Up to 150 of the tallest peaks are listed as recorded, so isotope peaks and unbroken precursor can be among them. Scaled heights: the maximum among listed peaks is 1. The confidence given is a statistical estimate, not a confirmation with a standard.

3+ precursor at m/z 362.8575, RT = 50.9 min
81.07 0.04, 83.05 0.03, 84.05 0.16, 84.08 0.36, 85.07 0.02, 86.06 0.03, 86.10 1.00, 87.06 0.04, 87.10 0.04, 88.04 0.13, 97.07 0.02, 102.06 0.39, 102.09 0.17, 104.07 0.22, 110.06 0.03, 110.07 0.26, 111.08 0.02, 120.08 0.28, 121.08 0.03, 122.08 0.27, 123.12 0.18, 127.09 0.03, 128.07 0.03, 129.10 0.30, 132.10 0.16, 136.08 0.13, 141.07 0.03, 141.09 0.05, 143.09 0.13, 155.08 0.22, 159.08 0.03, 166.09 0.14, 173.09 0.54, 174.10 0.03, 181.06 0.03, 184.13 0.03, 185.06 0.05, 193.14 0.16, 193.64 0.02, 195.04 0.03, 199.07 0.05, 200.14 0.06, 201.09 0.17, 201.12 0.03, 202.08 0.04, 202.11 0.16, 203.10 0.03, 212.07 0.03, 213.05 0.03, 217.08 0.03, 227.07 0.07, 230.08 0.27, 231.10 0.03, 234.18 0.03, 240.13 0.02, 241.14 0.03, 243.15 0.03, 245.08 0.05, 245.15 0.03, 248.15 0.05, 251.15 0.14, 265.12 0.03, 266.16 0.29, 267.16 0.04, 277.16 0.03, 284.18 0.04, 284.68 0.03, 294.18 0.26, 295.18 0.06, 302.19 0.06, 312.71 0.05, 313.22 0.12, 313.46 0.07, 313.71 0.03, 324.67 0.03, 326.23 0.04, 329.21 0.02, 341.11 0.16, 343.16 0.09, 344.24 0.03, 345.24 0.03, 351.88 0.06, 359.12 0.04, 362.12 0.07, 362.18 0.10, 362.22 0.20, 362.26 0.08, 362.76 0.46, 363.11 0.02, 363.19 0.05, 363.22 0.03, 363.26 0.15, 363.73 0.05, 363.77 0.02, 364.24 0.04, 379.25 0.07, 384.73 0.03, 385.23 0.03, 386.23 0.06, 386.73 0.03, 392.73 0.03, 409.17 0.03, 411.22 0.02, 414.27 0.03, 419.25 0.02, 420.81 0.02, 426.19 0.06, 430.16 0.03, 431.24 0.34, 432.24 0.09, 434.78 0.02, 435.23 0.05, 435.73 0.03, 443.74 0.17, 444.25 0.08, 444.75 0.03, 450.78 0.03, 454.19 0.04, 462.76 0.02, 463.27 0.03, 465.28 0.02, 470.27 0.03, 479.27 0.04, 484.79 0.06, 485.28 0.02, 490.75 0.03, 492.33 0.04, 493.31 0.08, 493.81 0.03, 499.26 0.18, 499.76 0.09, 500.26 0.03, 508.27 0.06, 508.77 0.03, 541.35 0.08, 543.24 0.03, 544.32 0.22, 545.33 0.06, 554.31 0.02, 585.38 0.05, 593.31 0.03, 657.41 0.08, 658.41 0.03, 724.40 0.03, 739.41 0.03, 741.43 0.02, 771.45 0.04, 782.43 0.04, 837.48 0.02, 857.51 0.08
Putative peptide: AEDNLIHKF
Confidence: 0.99
Modified residues: none
Chemical formula: C49H75N13O15
Matched intensity: 47%
Protein: NACHT, LRR and PYD domains-containing protein 2 (NLRP2, Q9NX02)
Observed mass: 1085.551 Da
Interpreted peaks: 84.05 [E-H2O immonium] | 84.08 [K-NH3 immonium] | 86.10 [L/I immonium] | 87.06 [N immonium] | 87.10 [L/I immonium 13C] | 88.04 [D immonium] | 102.06 [E immonium] | 110.07 [H immonium] | 120.08 [F immonium] | 121.08 [F immonium 13C] | 166.09 [y1] | 173.09 [a2] | 174.10 [a2 13C] | 201.09 [b2] | 277.16 [y2-NH3] | 294.18 [y2] | 295.18 [y2 13C] | 329.21 [y5++] | 341.11 [internal-EDN-H2O] | 343.16 [internal-DNL] | 359.12 [internal-EDN] | 364.24 [internal-LIH] | 379.25 [internal-IHK] | 386.23 [y6++] | 386.73 [y6++ 13C] | 430.16 [b4] | 431.24 [y3] | 432.24 [y3 13C] | 435.23 [y7-NH3++] | 435.73 [y7-NH3++ 13C] | 443.74 [y7++] | 444.25 [y7++ 13C] | 444.75 [y7++ 13C2] | 492.33 [internal-LIHK] | 499.26 [y8-H2O++] | 499.76 [y8-H2O++ 13C] | 500.26 [y8-H2O++ 13C2] | 508.27 [y8++] | 508.77 [y8++ 13C] | 543.24 [b5] | 544.32 [y4] | 545.33 [y4 13C] | 657.41 [y5] | 658.41 [y5 13C] | 771.45 [y6]

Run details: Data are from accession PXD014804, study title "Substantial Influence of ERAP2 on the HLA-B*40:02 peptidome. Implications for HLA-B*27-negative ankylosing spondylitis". Species sampled: Homo sapiens. The peptides were not produced by a protease digestion step. Acquisition details: instrument Q Exactive, fragmentation HCD.